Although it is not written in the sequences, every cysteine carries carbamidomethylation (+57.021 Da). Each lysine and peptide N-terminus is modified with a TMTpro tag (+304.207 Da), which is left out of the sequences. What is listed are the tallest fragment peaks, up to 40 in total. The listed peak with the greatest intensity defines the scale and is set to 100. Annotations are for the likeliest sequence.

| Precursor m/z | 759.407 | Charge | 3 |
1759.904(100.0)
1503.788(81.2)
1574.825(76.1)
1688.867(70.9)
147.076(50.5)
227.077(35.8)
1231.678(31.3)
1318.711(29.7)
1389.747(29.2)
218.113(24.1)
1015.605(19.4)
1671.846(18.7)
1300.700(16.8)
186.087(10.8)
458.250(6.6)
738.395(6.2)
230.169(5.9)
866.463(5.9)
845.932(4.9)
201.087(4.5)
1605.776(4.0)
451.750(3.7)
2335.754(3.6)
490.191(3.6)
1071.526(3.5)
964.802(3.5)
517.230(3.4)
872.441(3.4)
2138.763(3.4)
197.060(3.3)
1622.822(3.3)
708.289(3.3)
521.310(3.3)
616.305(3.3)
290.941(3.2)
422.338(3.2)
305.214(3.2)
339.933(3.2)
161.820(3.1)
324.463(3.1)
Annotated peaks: 147.076 y1+; 186.087 AN internal; 201.087 y2-NH3+; 218.113 y2+; 305.214 cleaved tag; 1015.605 b3+; 1231.678 b5+; 1300.700 b6-H2O+; 1318.711 b6+; 1389.747 b7+; 1503.788 b8+; 1574.825 b9+; 1671.846 b10-NH3+; 1688.867 b10+; 1759.904 b11+
Top candidate: KYDTDSANANAVLSAQ
Confidence: near certain
Modified residues: only the fixed ones; Formula: C85[13C]14H160N22[15N]4O34; Theoretical neutral mass: 2275.1941 Da; Share of listed intensity explained: 81%; Backbone bonds with an ion: 10 of 15; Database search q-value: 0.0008; Specificity: one end was not made by the enzyme; Order taken from the database: K1-D3, T4-D5, V12-S14

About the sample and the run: Digestion of the proteins employed trypsin. Spectra from Orbitrap Exploris 480. These are deconvoluted peaks, so an ion of higher charge, the precursor included, can appear at its 1+ m/z.